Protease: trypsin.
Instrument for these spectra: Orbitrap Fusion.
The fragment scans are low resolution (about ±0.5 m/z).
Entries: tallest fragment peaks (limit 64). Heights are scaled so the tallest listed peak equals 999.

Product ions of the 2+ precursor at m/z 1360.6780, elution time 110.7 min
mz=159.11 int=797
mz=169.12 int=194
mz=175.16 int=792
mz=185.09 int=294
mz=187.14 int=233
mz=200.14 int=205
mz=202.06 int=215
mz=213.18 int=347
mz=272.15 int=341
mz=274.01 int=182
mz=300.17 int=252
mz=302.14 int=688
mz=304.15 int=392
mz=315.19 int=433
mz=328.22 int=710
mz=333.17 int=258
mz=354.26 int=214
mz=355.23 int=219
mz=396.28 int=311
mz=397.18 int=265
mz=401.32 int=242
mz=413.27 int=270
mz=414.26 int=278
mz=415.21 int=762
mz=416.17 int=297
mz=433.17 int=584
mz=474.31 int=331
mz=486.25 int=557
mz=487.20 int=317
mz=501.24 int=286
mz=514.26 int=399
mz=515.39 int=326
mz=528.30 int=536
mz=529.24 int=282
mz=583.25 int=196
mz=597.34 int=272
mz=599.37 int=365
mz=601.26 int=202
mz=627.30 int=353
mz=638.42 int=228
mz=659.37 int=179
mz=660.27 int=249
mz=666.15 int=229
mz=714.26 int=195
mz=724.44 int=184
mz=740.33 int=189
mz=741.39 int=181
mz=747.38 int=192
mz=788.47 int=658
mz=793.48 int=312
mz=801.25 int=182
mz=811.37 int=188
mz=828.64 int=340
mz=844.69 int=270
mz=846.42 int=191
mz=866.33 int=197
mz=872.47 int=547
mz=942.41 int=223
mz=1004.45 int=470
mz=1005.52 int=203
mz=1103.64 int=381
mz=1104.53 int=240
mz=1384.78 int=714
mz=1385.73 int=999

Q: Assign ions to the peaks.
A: 175.16 is y1 +R, 304.15 is y2 +E, 433.17 is y3 +E, 659.37 is y5 +LI, 788.47 is y6 +E, 1004.45 is y8 +TD, 1103.64 is y9 +V, 1384.78 is y12 +PAL, 213.18 is b2 +LV, 328.22 is b3 +D, 514.26 is b4 +W, 627.30 is b5 +L, 741.39 is b6 +N, 724.44 is b6-17, 811.37 is b7-17, 942.41 is b8-17, 185.09 is a2, 300.17 is a3, 486.25 is a4, 599.37 is a5, 159.11 is imm. W, 1005.52 is y8 isotope, 1104.53 is y9 isotope

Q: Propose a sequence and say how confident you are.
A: LVDWLNSMVYDPALVTDELIEER
ID confidence: 99%
Other candidates: none in contention

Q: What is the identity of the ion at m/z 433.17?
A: The peak at m/z 433.17 is assigned to y3, which represents the last 3 residues (EER), charge 1+.

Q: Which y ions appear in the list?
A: y1, y2, y3, y5, y6, y8, y9 and y12.